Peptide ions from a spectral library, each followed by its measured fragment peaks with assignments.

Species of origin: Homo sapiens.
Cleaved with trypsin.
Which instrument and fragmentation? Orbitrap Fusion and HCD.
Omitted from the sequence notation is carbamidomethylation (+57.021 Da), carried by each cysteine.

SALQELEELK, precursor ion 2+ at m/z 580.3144
120.081	0.302
129.102	0.244 y1-H2O
130.086	0.163 y1-NH3
131.082	0.467 a2
131.117	0.148
136.076	0.508
147.113	0.281 y1
157.133	0.128 internal AL-CO
159.077	0.419 b2
159.091	0.092
173.426	0.076
175.119	0.092
183.149	0.068
185.129	0.085 internal AL
186.087	0.090
197.128	0.114
199.182	0.110
201.123	0.073
202.082	0.073
207.113	0.074
215.138	0.172 internal EL-CO
225.123	0.137 internal EL-H2O
227.139	0.123
227.175	0.075
234.145	0.089
235.107	0.081
241.081	0.108 internal EE-H2O
242.150	0.313 internal LQ
243.134	0.199 internal EL
254.150	0.069 b3-H2O
258.109	0.109 internal QE
259.092	0.173 internal EE
260.197	0.366 y2
272.161	0.140 b3
353.180	0.068
354.166	0.200 internal ELE-H2O
371.187	0.099
371.230	0.179 y3-H2O
372.178	0.267 internal ELE
389.238	0.246 y3
435.732	0.202 y7-H2O²⁺
436.228	0.073 y7-NH3²⁺
483.212	0.140
500.269	0.145 y4-H2O
501.224	0.131
516.292	0.103
518.284	0.352 y4
611.268	0.113
612.253	0.070
628.321	0.072
629.278	0.076
631.364	0.539 y5
742.396	0.281 y6-H2O
760.410	1.000 y6
806.434	0.091
853.435	0.071
870.459	0.268 y7-H2O
871.443	0.938 y7-NH3
888.467	0.712 y7
920.468	0.087
966.521	0.094
1001.551	0.431 y8
1027.494	0.104
1162.595	0.105
Confidence: 0.99

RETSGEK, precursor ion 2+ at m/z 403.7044
120.520	0.043
129.102	0.980 y1-H2O
130.086	0.575 y1-NH3
132.829	0.056
147.113	0.421 y1
153.103	0.048
157.110	0.075
162.629	0.073
167.054	0.066
169.033	0.065
175.119	0.139
240.135	0.092
241.128	0.105
258.145	0.175 y2-H2O
286.151	0.083 b2
286.424	0.072
392.212	0.103
396.931	0.069
437.090	0.080
446.236	0.108 a4
474.233	0.157 b4
503.256	0.384 a5
514.228	0.133 b5-NH3
531.252	0.599 b5
578.277	0.281
615.274	0.240
622.968	0.069
632.302	1.000 a6
643.279	0.105
660.294	0.450 b6
677.319	0.115
678.307	0.136
Confidence: 0.95

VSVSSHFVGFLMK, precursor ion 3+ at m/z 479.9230
120.081	0.239 imm. F
129.102	0.345 y1-H2O
130.086	0.210 y1-NH3
136.075	0.128
141.102	0.076
147.113	0.376 y1
157.133	0.080
159.113	1.000 a2
163.111	0.081
173.129	0.438
173.425	0.161
175.118	0.160
187.089	0.077
187.107	0.321 b2
201.123	0.162
204.133	0.081
214.118	0.105
247.117	0.080
260.197	0.177
278.154	0.270 y2
285.133	0.087
304.164	0.079 internal FVG
312.130	0.125 internal SSH
331.232	0.101
334.176	0.116
374.171	0.082
391.237	0.100 y3
423.239	0.076
459.200	0.132 internal SSHF
483.291	0.102
489.767	0.184 y8²⁺
494.297	0.222
501.304	0.171
550.300	0.133
558.273	0.076
576.798	0.094 y10²⁺
577.304	0.112 y10²⁺ 13C
593.371	0.240
595.329	0.178 y5
617.303	0.084
645.298	0.102
667.356	0.096
668.364	0.125
669.848	0.108 y12²⁺
694.392	0.278 y6
726.344	0.086
744.368	0.078 b7
747.372	0.210
762.351	0.104
766.443	0.082
767.436	0.104
801.390	0.135
807.462	0.127
837.462	0.085
838.474	0.143
841.459	0.344 y7
843.455	0.109
846.430	0.080
875.442	0.111
909.508	0.226
920.474	0.083
948.457	0.159
978.523	0.109 y8
1153.603	0.086
Confidence: 0.99

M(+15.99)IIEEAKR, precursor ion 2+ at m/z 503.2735
120.080	0.075
124.329	0.021
129.065	0.019
129.102	0.106
129.110	0.016
130.031	0.035
130.086	0.019
136.927	0.016
141.101	0.031
147.076	0.020
147.112	0.031
153.332	0.018
154.185	0.021
159.113	0.023
169.133	0.214
175.119	0.215 y1
197.128	0.024 b2-CH4SO
217.131	0.029
218.152	0.025
219.112	0.025
233.132	0.597 a2
243.133	0.024 internal IE
244.092	0.030
251.149	0.060
259.140	0.031
261.127	0.151 b2
282.215	0.029
310.211	0.042 b3-CH4SO
322.186	0.036
323.206	0.025
373.212	0.046 y6²⁺
374.208	0.079 b3
374.252	0.079 y3
429.213	0.044
434.747	0.072
461.755	0.029
462.759	0.042
471.277	0.135 precursor-CH4SO²⁺
485.272	0.027
531.296	0.029
601.293	0.048
614.325	0.057 y5-H2O
615.309	0.027 y5-NH3
632.337	0.622 y5
632.454	0.030
646.328	0.024
728.402	0.043
743.355	0.032
745.420	1.000 y6
755.409	0.047
760.374	0.052
761.378	0.106
765.378	0.030
832.411	0.067
835.670	0.027
858.503	0.121 y7
868.488	0.260
Confidence: 0.95